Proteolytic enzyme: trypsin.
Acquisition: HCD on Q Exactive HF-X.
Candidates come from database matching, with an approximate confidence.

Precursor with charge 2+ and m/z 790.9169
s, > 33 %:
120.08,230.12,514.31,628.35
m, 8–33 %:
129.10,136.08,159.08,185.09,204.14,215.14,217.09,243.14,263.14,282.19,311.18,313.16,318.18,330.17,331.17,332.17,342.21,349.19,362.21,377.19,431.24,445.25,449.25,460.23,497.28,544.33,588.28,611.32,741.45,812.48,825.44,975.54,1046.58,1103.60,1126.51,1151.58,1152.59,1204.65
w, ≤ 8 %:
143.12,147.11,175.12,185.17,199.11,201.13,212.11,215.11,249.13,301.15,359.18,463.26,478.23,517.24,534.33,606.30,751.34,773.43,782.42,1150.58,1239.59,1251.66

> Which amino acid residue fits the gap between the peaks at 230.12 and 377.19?
A difference of 147.07 is observed; it matches phenylalanine (F), residue mass 147.07.

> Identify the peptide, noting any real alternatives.
TGAFTGAYAINPVNGK (secure, 99%)

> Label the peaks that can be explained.
147.11 y1, 204.14 y2, 318.18 y3, 514.31 y5, 628.35 y6, 812.48 y8, 975.54 y9, 1046.58 y10, 1103.60 y11, 1204.65 y12, 159.08 b2, 230.12 b3, 377.19 b4, 478.23 b5, 606.30 b7, 129.10 y1-H2O, 301.15 y3-NH3, 497.28 y5-NH3, 611.32 y6-NH3, 212.11 b3-H2O, 359.18 b4-H2O, 460.23 b5-H2O, 588.28 b7-H2O, 751.34 b8-H2O, 349.19 a4, 249.13 internal-FT, 311.18 internal-NPV, 120.08 Imm-F, 136.08 Imm-Y